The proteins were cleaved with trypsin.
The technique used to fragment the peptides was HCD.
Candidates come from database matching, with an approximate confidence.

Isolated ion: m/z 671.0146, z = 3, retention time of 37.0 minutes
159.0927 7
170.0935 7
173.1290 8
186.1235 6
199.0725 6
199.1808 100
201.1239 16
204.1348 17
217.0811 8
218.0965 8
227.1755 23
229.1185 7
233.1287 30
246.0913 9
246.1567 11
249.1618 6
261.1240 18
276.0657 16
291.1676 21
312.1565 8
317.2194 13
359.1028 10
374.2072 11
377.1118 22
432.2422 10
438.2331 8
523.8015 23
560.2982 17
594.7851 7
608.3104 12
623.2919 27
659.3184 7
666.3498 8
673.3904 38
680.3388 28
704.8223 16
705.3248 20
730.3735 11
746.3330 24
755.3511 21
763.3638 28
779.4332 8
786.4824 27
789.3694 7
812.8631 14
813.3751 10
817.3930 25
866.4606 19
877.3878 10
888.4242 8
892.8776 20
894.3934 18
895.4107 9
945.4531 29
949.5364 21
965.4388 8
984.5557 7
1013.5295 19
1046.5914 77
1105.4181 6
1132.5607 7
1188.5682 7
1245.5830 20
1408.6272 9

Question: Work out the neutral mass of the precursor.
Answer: The expression (m/z − 1.00728) × 3 evaluates to 2010.022 Da.

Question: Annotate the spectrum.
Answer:
y(9)	1046.5914
y(6)	673.3904
b(6)	763.3638
y(7)	786.4824
b(6)-NH3	746.3330
y(9)²⁺	523.8015
y(8)	949.5364
b(7)	894.3934
y(5)	560.2982
y(3)	317.2194
int. PYILQD	730.3735
int. PYI	374.2072
y(4)	432.2422
b(7)-NH3	877.3878
b(8)	965.4388

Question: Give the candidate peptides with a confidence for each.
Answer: DKEYLNMAPYILQDGLK - 98%
Probably mixed in: IIC(+57.02)DTYGGWGAHGGGAFSGK [z=3] - y(2) 204.1348, b(2) 227.1755, y(3) 291.1676, y(4) 438.2331, y(8) 680.3388, y(9) 817.3930, y(11) 945.4531, y(14) 1245.5830